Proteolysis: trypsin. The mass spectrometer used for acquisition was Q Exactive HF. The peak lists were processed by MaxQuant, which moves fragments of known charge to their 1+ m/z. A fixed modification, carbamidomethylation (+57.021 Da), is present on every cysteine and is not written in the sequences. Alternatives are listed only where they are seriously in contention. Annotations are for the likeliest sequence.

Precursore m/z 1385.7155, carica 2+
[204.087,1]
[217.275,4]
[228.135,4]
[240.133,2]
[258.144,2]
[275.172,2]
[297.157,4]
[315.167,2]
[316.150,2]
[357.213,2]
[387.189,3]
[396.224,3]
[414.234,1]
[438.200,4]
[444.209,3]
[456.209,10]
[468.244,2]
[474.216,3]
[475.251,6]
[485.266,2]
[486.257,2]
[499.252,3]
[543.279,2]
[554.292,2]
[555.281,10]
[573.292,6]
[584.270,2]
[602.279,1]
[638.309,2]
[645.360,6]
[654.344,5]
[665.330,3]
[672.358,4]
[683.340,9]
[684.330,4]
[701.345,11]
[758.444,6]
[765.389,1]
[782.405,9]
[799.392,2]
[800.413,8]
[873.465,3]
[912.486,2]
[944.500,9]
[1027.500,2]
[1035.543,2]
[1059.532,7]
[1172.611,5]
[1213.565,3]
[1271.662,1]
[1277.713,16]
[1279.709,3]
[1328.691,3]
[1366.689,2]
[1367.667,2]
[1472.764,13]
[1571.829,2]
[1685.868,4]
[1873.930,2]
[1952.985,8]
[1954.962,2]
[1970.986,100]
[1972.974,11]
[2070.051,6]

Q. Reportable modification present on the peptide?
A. The answer is no.

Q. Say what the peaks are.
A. 275.172 = y2 +QK, 475.251 = y4 +AE, 645.360 = y6 +GI, 758.444 = y7 +L, 873.465 = y8 +D, 944.500 = y9 +A, 1059.532 = y10 +D, 1172.611 = y11 +I, 1271.662 = y12 +V, 1328.691 = y13 +G, 1472.764 = y15 +SG, 1571.829 = y16 +V, 1685.868 = y17 +N, 1873.930 = y19 +ST, 1970.986 = y20 +P, 2070.051 = y21 +V, 1035.543 = y21(2+), 228.135 = b2 +VQ, 315.167 = b3 +S, 414.234 = b4 +V, 543.279 = b5 +E, 701.345 = b7 +SA, 800.413 = b8 +V, 258.144 = y2-NH3, 387.189 = y3-NH3, 1952.985 = y20-H2O, 297.157 = b3-H2O, 396.224 = b4-H2O, 683.340 = b7-H2O, 684.330 = b7-NH3, 782.405 = b8-H2O, 1367.667 = b14-H2O, 316.150 = internal-SVE, 444.209 = internal-QSVE, 499.252 = internal-PSTNV

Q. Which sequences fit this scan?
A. VQSVESAVPSTNVSGGVIDADLGIAEQK
Estimated confidence: 0.99

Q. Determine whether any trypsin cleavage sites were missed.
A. No, none.